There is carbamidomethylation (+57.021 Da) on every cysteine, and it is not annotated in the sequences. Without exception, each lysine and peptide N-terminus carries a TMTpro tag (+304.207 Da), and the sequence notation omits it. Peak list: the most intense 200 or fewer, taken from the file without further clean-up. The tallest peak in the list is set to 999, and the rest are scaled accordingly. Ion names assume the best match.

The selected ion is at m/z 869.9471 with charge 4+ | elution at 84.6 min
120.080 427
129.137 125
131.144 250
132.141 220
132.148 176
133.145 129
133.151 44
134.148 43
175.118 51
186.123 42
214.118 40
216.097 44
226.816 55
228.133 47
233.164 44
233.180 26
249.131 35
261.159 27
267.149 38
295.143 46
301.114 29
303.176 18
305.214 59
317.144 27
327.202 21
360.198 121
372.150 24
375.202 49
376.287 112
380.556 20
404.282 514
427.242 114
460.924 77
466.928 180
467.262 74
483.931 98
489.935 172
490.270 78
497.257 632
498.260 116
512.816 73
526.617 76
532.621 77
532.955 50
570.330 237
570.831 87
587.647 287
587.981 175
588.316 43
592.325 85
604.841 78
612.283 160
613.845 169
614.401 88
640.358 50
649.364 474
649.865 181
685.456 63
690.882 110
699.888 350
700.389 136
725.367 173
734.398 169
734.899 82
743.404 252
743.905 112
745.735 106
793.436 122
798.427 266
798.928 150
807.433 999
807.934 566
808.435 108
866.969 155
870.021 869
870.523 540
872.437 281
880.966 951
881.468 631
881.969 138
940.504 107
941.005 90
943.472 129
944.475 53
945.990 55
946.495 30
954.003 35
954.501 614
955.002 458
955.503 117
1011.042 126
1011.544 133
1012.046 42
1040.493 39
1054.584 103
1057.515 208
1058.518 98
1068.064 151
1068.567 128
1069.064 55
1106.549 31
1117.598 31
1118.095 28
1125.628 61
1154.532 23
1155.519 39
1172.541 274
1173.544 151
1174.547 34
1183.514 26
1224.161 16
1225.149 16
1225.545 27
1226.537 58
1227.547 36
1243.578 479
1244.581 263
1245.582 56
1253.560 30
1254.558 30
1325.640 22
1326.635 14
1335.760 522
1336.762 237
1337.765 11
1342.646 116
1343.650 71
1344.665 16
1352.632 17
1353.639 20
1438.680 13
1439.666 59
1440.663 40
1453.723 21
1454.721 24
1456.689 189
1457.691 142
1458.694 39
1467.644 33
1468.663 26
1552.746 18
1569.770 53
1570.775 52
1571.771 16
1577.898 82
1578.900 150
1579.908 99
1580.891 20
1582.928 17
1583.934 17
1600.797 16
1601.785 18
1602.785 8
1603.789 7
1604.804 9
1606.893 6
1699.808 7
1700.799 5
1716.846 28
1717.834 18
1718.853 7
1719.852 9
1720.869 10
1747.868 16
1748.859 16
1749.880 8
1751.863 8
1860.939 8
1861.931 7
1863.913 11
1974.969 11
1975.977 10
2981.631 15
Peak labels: 120.080 -> F immonium, 129.137 -> reporter ion, 131.144 -> reporter ion, 132.141 -> reporter ion, 132.148 -> reporter ion, 133.145 -> reporter ion, 133.151 -> reporter ion, 134.148 -> reporter ion, 175.118 -> y1+, 186.123 -> int(NV-CO), 214.118 -> int(NV), 216.097 -> int(SQ), 228.133 -> int(IN), 233.164 -> int(FI-CO), 249.131 -> y4++, 261.159 -> int(FI), 267.149 -> int(FF-CO), 295.143 -> int(FF), 301.114 -> int(ADN), 303.176 -> y2+, 305.214 -> tag ion, 317.144 -> int(TSQ), 327.202 -> int(INV), 360.198 -> y3+, 372.150 -> int(ADNA), 375.202 -> int(FIN), 497.257 -> y4+, 498.260 -> y4+ iso1, 512.816 -> b4++, 570.330 -> b5++, 570.831 -> b5++ iso1, 592.325 -> b3+, 604.841 -> b6-H2O++, 612.283 -> y5+, 613.845 -> b6++, 640.358 -> b7-H2O++, 649.364 -> b7++, 649.865 -> b7++ iso1, 690.882 -> b8-H2O++, 699.888 -> b8++, 700.389 -> b8++ iso1, 725.367 -> y6+, 734.398 -> b9-H2O++, 734.899 -> b9-H2O++ iso1, 743.404 -> b9++, 743.905 -> b9++ iso1, 798.427 -> b10-H2O++, 798.928 -> b10-H2O++ iso1, 807.433 -> b10++, 807.934 -> b10++ iso1, 808.435 -> b10++ iso2, 872.437 -> y7+, 880.966 -> b11++, 881.468 -> b11++ iso1, 881.969 -> b11++ iso2, 943.472 -> y8+, 944.475 -> y8+ iso1, 945.990 -> b12-NH3++, 946.495 -> b12-NH3++ iso1, 954.501 -> b12++, 955.002 -> b12++ iso1, 955.503 -> b12++ iso2, 1011.042 -> b13++, 1011.544 -> b13++ iso1, 1012.046 -> b13++ iso2, 1040.493 -> y9-NH3+, 1057.515 -> y9+, 1058.518 -> y9+ iso1, 1068.064 -> b14++, 1068.567 -> b14++ iso1, 1069.064 -> b14++ iso2, 1117.598 -> b15++, 1118.095 -> b15++ iso1, 1154.532 -> y10-H2O+, 1155.519 -> y10-NH3+, 1172.541 -> y10+, 1173.544 -> y10+ iso1, 1174.547 -> y10+ iso2, 1243.578 -> y11+, 1244.581 -> y11+ iso1, 1245.582 -> y11+ iso2, 1342.646 -> y12+, 1343.650 -> y12+ iso1, 1344.665 -> y12+ iso2, 1438.680 -> y13-H2O+, 1439.666 -> y13-NH3+, 1440.663 -> y13-NH3+ iso1, 1456.689 -> y13+, 1457.691 -> y13+ iso1, 1458.694 -> y13+ iso2, 1552.746 -> y14-NH3+, 1569.770 -> y14+, 1570.775 -> y14+ iso1, 1571.771 -> y14+ iso2, 1699.808 -> y15-NH3+, 1700.799 -> y15-NH3+ iso1, 1716.846 -> y15+, 1863.913 -> y16+
Best candidate: TADKDSATSQFFINVADNAFLDHGQR (high, 99%)
Mods: only the fixed ones; Precursor error: -0.7 ppm; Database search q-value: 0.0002

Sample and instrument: Protein cleavage by trypsin. The instrument in this experiment was Orbitrap Fusion Lumos.